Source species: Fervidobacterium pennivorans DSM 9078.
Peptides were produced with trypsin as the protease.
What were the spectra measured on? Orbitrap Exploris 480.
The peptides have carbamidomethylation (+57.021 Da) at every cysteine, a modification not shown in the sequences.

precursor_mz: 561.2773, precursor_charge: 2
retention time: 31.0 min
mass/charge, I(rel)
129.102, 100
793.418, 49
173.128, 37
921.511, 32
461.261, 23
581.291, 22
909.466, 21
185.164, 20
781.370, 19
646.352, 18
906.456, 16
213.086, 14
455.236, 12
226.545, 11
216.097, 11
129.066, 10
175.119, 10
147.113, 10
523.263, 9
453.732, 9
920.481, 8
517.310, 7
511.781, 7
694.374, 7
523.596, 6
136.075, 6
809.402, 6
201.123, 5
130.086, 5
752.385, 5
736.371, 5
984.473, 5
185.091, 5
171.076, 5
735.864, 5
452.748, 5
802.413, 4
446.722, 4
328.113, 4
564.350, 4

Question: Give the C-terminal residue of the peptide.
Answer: K = lysine.

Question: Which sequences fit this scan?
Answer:
  TNPDIPSSYK - 0.99

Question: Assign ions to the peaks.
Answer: 129.102 (y1-H2O+) | 130.086 (y1-NH3+) | 136.075 (imm(Y)) | 147.113 (y1+) | 216.097 (b2+) | 453.732 (y8++) | 581.291 (y5+) | 694.374 (y6+) | 809.402 (y7+) | 906.456 (y8+)

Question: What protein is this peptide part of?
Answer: ABC-type dipeptide transport system, periplasmic component (Ferpe_1837, H9UEE5), residues 130 to 139.

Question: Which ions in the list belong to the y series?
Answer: y1, y5, y6, y7 and y8.

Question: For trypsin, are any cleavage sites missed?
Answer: Zero missed sites.